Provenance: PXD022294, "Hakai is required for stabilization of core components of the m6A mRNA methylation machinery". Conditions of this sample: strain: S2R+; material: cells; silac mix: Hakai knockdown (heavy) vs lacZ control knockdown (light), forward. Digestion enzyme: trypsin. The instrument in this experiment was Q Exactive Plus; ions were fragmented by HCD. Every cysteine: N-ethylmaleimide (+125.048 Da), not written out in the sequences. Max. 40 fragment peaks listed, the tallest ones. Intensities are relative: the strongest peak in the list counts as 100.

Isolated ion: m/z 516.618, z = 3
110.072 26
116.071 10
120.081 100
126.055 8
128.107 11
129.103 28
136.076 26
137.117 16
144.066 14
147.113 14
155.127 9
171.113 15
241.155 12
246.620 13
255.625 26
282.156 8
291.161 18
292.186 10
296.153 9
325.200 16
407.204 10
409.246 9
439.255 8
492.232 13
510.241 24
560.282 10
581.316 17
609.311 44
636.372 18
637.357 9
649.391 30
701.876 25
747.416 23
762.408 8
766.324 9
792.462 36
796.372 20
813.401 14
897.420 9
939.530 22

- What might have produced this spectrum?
  1. RHESVFGVNLYVK (almost certain, 99%)

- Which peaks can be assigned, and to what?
  imm H 110.072 | imm F 120.081 | y1-H2O 129.103 | imm Y 136.076 | y1 147.113 | b4-H2O 2+ 246.620 | b4 2+ 255.625 | b5-H2O 2+ 296.153 | b7 2+ 407.204 | y3 409.246 | b4-H2O 492.232 | b4 510.241 | a5 581.316 | b5 609.311 | y5 636.372 | y7 792.462 | b7-NH3 796.372 | b7 813.401 | y8 939.530

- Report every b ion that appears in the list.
  b4, b5 and b7.

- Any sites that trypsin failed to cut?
  The peptide has 1, after R1.

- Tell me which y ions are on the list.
  y1, y3, y5, y7 and y8.